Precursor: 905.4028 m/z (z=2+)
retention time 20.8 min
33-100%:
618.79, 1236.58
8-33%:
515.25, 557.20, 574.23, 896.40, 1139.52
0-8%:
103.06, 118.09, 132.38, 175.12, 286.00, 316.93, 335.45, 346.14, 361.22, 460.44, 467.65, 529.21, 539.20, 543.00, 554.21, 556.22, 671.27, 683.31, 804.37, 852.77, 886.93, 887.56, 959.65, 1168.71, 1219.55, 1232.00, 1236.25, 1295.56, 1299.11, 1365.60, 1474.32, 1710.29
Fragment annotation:
ion	m/z
y12	1236.58
y12^2	618.79
b6	574.23
b6-NH3	557.20
y11	1139.52
prec-H2O^2	896.40
y4	515.25
y12-NH3	1219.55
y13	1365.60
b14	1295.56
b6-H2O	556.22
b7	671.27
y13^2	683.31
y16^2	804.37
y1	175.12
Call: MAGNAEPPPAGAAC[+57.0215]PQDR (prob. 0.90)
Modifications: carbamidomethylation on C14
Molecular formula: C73H116N24O26S2
Calculated mass: 1808.7934 Da
Error: -1.3 ppm
Backbone bonds with an ion: 6 of 17
Residues whose order the peaks leave open: M1-A2, G3-A5, P8-C14, P15-D17

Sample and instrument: Note that fragmentation was by HCD. The peptides are synthetic standards.